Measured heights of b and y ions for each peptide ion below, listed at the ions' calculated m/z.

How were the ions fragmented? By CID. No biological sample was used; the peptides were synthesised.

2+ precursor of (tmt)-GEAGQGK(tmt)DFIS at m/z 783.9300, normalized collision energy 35
287.19 1 b1
416.23 8 b2
487.27 3 b3
540.80 1 y8²⁺
544.29 9 b4
601.33 100 b8²⁺
640.84 2 y10²⁺
672.35 4 b5
674.87 42 b9²⁺
729.37 2 b6
731.41 67 b10²⁺
895.51 4 y6
1023.57 1 y7
1080.59 4 y8
1151.63 5 y9
1280.67 1 y10

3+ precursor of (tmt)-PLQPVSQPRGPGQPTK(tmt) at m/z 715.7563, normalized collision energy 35
376.28 5 y1
440.31 13 b2
457.27 4 y7²⁺
477.32 1 y2
535.32 1 y8²⁺
568.37 44 b3
574.38 20 y3
583.85 11 y9²⁺
616.87 14 b9²⁺
645.38 6 b10²⁺
647.88 2 y10²⁺
665.42 1 b4
691.39 8 y11²⁺
693.91 5 b11²⁺
722.42 1 b12²⁺
740.93 3 y12²⁺
764.49 5 b5
786.45 9 b13²⁺
789.45 100 y13²⁺
851.52 3 b6
853.48 18 y14²⁺
856.51 5 y6
885.50 3 b15²⁺
910.02 10 y15²⁺
913.53 10 y7
979.58 10 b7
1166.68 3 y9
1381.77 1 y11
1577.90 3 y13

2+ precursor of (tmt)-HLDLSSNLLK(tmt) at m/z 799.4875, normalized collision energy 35
367.23 20 b1
376.28 37 y1
398.23 1 b5²⁺
402.26 4 y5²⁺
480.31 16 b2
489.36 21 y2
498.77 3 b7²⁺
555.31 2 b8²⁺
595.34 100 b3
602.44 11 y3
611.85 2 b9²⁺
708.42 19 b4
716.49 9 y4
803.52 2 y5
882.49 5 b6
890.55 25 y6
996.53 7 b7
1003.63 77 y7
1109.62 14 b8
1118.66 33 y8
1222.70 26 b9
1231.75 26 y9

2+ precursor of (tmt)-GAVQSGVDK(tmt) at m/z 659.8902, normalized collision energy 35
287.19 26 b1
358.23 24 b2
367.72 3 y5²⁺
376.28 100 y1
431.75 5 y6²⁺
457.30 32 b3
481.28 8 y7²⁺
491.30 16 y2
585.36 34 b4
590.37 5 y3
647.39 26 y4
672.39 13 b5
729.41 8 b6
734.42 26 y5
828.48 16 b7
862.48 13 y6
943.50 92 b8
961.55 26 y7
1032.59 3 y8